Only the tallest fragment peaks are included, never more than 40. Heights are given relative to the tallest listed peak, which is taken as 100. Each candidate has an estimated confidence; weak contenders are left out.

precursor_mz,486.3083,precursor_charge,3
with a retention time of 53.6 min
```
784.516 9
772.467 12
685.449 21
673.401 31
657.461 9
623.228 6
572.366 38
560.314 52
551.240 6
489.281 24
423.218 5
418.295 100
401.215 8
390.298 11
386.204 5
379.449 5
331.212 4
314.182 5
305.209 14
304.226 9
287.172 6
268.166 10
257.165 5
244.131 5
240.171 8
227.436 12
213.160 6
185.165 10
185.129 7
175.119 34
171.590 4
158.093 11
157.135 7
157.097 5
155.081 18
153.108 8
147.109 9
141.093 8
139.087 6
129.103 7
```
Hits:
1) (itraq8)-IPGIVIAASGVR (prob. 0.99)
Monoisotopic mass: 1455.9080 Da; Bonds covered: 8 of 11; Order not fixed by the main ion series: P2-G3, A8-S9, G10-V11
What each peak is: 129.103 (GV-CO internal); 155.081 (PG internal); 157.097 (GV internal); 157.135 (IA-CO internal); 158.093 (y1-NH3); 175.119 (y1); 185.129 (IA internal); 185.165 (IV-CO internal); 213.160 (IV internal); 244.131 (SGV internal); 257.165 (y2-NH3); 268.166 (PGI internal); 305.209 (whole tag); 314.182 (y3-NH3); 331.212 (y3); 390.298 (a1); 401.215 (y4-NH3); 418.295 (b1); 489.281 (y5); 560.314 (y6); 572.366 (b3); 657.461 (a4); 673.401 (y7); 685.449 (b4); 772.467 (y8); 784.516 (b5)

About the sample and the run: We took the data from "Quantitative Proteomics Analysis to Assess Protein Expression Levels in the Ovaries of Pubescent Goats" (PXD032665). Sample organism: Capra hircus. Sample details: strain: Anhui white goat; material: ovary; itraq mix: prepubertal and pubertal ovaries. The digestion used trypsin. The mass spectrometer was Q Exactive HF.